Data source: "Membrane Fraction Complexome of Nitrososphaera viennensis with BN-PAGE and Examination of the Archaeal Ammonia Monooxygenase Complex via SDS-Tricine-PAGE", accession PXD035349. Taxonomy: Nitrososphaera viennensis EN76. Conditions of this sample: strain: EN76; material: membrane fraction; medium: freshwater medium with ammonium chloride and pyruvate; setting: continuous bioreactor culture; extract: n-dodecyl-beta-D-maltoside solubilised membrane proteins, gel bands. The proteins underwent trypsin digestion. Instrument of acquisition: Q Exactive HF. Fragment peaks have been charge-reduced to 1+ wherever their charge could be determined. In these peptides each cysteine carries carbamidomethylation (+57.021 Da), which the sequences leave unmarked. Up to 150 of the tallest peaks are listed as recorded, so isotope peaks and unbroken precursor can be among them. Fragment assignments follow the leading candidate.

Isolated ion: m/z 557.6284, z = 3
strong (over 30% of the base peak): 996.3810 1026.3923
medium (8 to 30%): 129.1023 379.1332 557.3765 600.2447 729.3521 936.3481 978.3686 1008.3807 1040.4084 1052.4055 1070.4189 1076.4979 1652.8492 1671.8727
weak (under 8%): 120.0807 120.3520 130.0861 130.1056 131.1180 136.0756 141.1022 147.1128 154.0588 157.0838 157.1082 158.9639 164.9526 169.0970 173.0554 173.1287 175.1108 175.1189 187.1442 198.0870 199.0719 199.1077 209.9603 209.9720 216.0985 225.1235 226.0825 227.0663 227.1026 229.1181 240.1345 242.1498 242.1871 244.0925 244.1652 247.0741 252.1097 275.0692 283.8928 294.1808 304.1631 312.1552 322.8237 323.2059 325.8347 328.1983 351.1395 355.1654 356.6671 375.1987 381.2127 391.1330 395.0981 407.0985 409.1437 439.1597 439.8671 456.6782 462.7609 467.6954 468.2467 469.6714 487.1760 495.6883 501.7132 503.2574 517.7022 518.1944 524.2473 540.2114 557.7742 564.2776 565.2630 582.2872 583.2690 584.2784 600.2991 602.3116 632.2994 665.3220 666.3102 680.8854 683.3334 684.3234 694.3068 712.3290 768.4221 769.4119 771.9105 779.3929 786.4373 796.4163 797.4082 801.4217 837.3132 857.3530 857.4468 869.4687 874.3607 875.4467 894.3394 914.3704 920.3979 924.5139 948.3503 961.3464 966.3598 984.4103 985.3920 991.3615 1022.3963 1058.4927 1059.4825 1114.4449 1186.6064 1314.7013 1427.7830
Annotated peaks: y1 +R (175.12) | y2 +E (304.16) | y3 +A (375.20) | y4 +Q (503.26) | y5 +E (632.30) | y6 +P (729.35) | y7 +K (857.45) | y10 +DTI (1186.61) | y11 +K (1314.70) | y12 +L (1427.78) | y13 2+ +D (771.91) | b2 +QD (244.09) | b5 +LKD (600.30) | y1-H2O (157.11) | y6-NH3 (712.33) | y6-NH3 2+ (356.67) | b2-H2O (226.08) | b2-NH3 (227.07) | b4-NH3 (468.25) | b5-H2O (582.29) | b5-NH3 (583.27) | b6-H2O (683.33) | b6-NH3 (684.32) | b7-H2O (796.42) | b7-NH3 (797.41) | b8-H2O (924.51) | b8-H2O 2+ (462.76) | a2 (216.10)
Top hit: QDLKDTIKPEQAER, 90%
Modified residues: none
Chemical formula: C70H119N21O26
Calculated mass: 1669.8635 Da
Precursor error: -0.1 ppm
Intensity explained: 13%
Backbone bonds with an ion: 12 of 13
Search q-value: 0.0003
Protein: Chaperone protein DnaK (dnaK, A0A060HMF2)
Location: 530-543
Taxon: Nitrososphaera viennensis
Precursor neutral mass: 1669.863 Da
Order not shown by the fragments: T6-I7